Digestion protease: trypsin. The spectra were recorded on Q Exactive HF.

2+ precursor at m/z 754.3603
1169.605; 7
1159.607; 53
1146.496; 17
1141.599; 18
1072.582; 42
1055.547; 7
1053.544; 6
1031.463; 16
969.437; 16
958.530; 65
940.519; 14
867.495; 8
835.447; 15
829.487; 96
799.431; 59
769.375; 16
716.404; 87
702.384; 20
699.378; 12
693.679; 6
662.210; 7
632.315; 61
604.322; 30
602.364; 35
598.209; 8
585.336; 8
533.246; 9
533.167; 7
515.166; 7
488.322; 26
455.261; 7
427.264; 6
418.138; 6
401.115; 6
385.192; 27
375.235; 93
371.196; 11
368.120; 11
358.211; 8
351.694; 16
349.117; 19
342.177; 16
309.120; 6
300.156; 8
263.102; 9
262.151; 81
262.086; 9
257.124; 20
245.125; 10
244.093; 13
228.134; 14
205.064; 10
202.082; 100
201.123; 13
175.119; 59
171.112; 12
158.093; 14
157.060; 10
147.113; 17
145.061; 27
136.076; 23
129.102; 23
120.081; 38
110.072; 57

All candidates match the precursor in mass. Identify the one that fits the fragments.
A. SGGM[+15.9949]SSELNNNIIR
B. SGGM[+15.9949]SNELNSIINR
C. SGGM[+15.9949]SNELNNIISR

Choice C (SGGM[+15.9949]SNELNNIISR). Matched b and y fragment ions: 6 for A, 10 for B and 13 for C.

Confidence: confident, 99%
Fragment annotation: 145.061 b2, 158.093 y1-NH3, 175.119 y1, 201.123 internal-IS, 202.082 b3, 205.064 internal-GM[+15.9949], 228.134 internal-LN, 244.093 internal-NE, 245.125 y2-NH3, 262.086 internal-GGM[+15.9949], 262.151 y2, 342.177 internal-LNN, 349.117 b4, 358.211 y3-NH3, 375.235 y3, 418.138 b5-H2O, 455.261 internal-LNNI, 488.322 y4, 533.167 b6-NH3, 585.336 y5-NH3, 602.364 y5, 662.210 b7-NH3, 699.378 y6-NH3, 716.404 y6, 829.487 y7, 940.519 y8-H2O, 958.530 y8, 1055.547 y9-NH3, 1072.582 y9, 1141.599 y10-H2O, 1159.607 y10